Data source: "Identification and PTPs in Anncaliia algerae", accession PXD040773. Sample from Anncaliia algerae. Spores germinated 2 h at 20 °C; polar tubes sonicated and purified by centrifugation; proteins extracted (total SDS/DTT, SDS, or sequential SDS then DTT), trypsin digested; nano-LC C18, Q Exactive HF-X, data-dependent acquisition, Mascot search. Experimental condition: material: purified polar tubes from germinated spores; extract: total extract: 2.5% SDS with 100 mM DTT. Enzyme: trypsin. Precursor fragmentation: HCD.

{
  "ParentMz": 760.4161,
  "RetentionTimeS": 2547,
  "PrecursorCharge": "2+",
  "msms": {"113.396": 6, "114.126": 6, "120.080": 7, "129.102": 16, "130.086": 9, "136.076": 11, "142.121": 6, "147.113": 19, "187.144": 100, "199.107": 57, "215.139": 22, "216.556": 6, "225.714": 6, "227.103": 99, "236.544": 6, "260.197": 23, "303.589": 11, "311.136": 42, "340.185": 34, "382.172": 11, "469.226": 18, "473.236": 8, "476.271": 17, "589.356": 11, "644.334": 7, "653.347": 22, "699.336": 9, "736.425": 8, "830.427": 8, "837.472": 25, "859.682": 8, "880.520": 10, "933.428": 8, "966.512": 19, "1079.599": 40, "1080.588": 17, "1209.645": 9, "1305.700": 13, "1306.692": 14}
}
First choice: TIPELETFISELK
Confidence: 99%
Also possible: none close
Monoisotopic mass: 1518.8181 Da; Precursor error: -0.3 ppm; Share of listed intensity explained: 74%; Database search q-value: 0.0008; Protein match: Ribosomal protein L29 (H312_02548, A0A059EZB9); Location: 12-24; Species: Anncaliia algerae; Observed mass: 1518.818 Da; Order not fixed by the main ion series: T1-I2, P3-E4, S10-E11
Fragment matches:
y(1)	147.113
y(2)	260.197
y(4)	476.271
y(5)	589.356
y(6)	736.425
y(7)	837.472
y(8)	966.512
y(9)	1079.599
y(11)	1305.700
y(11)++	653.347
b(2)	215.139
y(1)-H2O	129.102
y(1)-NH3	130.086
a(2)	187.144
PE-CO internal	199.107
PE internal	227.103
IPE internal	340.185
PELE internal	469.226
imm(F)	120.080
y(11) 13C	1306.692